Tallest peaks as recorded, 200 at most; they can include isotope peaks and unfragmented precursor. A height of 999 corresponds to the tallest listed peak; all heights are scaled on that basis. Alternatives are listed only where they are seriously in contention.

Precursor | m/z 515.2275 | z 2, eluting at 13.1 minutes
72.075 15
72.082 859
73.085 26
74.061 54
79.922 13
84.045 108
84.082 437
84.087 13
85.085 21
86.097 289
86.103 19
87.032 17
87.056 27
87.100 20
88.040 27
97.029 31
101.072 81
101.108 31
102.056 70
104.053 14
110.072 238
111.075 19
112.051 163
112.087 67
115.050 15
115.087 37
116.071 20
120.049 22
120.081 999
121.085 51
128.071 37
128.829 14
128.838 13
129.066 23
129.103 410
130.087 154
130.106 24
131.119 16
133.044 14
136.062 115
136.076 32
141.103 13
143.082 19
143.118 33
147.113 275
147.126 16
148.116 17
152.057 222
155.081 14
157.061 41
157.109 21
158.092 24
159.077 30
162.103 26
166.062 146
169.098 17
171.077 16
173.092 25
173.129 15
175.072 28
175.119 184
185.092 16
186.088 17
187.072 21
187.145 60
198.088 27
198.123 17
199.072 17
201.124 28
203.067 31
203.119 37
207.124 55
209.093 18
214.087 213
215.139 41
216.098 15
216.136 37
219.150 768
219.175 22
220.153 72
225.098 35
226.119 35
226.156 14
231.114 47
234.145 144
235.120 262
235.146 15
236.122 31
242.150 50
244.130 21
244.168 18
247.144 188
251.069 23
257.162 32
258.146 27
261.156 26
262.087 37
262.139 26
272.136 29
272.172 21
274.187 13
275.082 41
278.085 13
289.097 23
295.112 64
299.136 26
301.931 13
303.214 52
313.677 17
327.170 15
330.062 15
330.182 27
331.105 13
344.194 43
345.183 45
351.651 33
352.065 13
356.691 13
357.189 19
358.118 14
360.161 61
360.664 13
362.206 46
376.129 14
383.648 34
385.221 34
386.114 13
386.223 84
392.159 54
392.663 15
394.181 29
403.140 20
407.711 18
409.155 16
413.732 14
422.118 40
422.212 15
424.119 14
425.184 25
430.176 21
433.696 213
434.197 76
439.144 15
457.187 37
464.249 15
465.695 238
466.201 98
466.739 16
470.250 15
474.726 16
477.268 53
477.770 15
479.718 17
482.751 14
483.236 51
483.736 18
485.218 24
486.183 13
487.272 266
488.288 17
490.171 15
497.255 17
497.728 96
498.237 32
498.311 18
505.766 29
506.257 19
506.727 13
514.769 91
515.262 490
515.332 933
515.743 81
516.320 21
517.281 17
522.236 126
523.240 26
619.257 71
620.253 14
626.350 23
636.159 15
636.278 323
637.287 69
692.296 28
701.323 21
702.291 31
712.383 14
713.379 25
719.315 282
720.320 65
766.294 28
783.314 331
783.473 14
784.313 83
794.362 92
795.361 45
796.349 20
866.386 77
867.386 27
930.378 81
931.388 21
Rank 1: VFM(ox)NC(cam)QSK
Certainty: 99%
Lower-ranked matches: none
Mods: oxidation on M3 and carbamidomethylation on C5 | Chemical formula: C42H68N12O14S2 | Calculated mass: 1028.4419 Da | Share of listed intensity explained: 52% | Bond coverage: 7 of 7 | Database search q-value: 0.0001 | From protein: UDP-glucose:glycoprotein glucosyltransferase 1 (UGGT1, Q9NYU2) | Species: Homo sapiens | Observed mass: 1028.440 Da | Residues the ladder does not order: none
Annotation: [(147.113, "y1"), (234.145, "y2"), (362.206, "y3"), (522.236, "y4"), (636.278, "y5"), (783.314, "y6"), (392.159, "y6^2+"), (930.378, "y7"), (465.695, "y7^2+"), (247.144, "b2"), (394.181, "b3"), (129.103, "y1-H2O"), (130.087, "y1-NH3"), (216.136, "y2-H2O"), (344.194, "y3-H2O"), (619.257, "y5-NH3"), (719.315, "y6-CH4SO"), (766.294, "y6-NH3"), (360.161, "y6-CH4SO^2+"), (383.648, "y6-NH3^2+"), (866.386, "y7-CH4SO"), (433.696, "y7-CH4SO^2+"), (330.182, "b3-CH4SO"), (219.150, "a2"), (198.088, "int(QS-H2O)"), (216.098, "int(QS)"), (262.087, "int(M(ox)N)"), (275.082, "int(NC(cam))"), (289.097, "int(C(cam)Q)"), (295.112, "int(FM(ox))"), (358.118, "int(C(cam)QS-H2O)"), (376.129, "int(C(cam)QS)"), (403.140, "int(NC(cam)Q)"), (409.155, "int(FM(ox)N)"), (422.118, "int(M(ox)NC(cam))"), (490.171, "int(NC(cam)QS)"), (72.082, "Imm-V"), (84.045, "Imm-Q-NH3"), (84.082, "Imm-K-NH3"), (87.056, "Imm-N"), (101.072, "Imm-Q"), (101.108, "Imm-K"), (104.053, "Imm-M"), (120.081, "Imm-F"), (133.044, "Imm-C(cam)"), (73.085, "Imm-V M+1"), (85.085, "Imm-K-NH3 M+1"), (121.085, "Imm-F M+1"), (130.106, "y1-H2O M+1"), (148.116, "y1 M+1"), (220.153, "a2 M+1"), (235.146, "y2 M+1"), (360.664, "y6-CH4SO^2+ M+1"), (392.663, "y6^2+ M+1"), (434.197, "y7-CH4SO^2+ M+1"), (466.201, "y7^2+ M+1"), (523.240, "y4 M+1"), (720.320, "y6-CH4SO M+1"), (784.313, "y6 M+1"), (867.386, "y7-CH4SO M+1"), (931.388, "y7 M+1")]

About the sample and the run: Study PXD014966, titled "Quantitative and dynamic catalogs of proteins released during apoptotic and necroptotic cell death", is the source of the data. Taxon: Homo sapiens. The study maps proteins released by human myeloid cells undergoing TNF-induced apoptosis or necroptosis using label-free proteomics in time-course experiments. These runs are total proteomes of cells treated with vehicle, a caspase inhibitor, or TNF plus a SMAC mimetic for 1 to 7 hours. Recorded for this sample: treatment: vehicle (DMSO); time: 7 h; method: label-free. Digestion enzyme: trypsin. Ions fragmented via HCD.